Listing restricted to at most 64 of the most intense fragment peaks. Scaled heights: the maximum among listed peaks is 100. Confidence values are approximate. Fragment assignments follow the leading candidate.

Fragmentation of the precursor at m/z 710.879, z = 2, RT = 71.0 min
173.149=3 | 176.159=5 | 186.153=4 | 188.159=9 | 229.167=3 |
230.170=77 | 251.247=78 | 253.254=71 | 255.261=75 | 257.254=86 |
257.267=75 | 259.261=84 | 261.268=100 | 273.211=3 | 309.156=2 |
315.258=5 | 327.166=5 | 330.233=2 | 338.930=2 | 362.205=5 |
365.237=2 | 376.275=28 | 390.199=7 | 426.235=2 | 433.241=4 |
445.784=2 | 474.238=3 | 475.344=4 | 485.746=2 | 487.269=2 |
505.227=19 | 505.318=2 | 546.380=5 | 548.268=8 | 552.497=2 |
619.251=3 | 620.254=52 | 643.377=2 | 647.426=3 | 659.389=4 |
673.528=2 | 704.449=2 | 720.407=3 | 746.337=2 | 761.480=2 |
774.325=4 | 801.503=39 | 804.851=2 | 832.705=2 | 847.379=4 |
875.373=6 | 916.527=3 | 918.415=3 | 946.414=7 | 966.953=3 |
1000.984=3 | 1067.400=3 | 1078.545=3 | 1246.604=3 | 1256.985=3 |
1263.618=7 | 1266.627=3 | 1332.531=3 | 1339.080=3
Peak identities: y1 376.275, y2 475.344, y3 546.380, y4 647.426, y5 704.449, y6 801.503, y7 916.527, b1 390.199, b2 505.227, b3 620.254, b5 774.325, b6 875.373, b7 946.414, a1 362.205, a5 746.337, a6 847.379, a7 918.415, whole tag 230.170
Peptide: [TMT6plex]-C[Carbamidomethyl]DDPGTAVK[TMT6plex]
How sure: 0.99
Chemical formula: C54[13C]8H103N13[15N]2O20S; Monoisotopic mass: 1419.7434 Da; Share of listed intensity explained: 28%; From protein: Thioredoxin domain-containing protein (MGAL_10B017971, A0A8B6D231); Species: Mytilus galloprovincialis

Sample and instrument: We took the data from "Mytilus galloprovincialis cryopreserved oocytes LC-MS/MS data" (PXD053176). The sample comes from Mytilus galloprovincialis. Digested with trypsin. MS/MS acquired on LTQ Orbitrap Elite.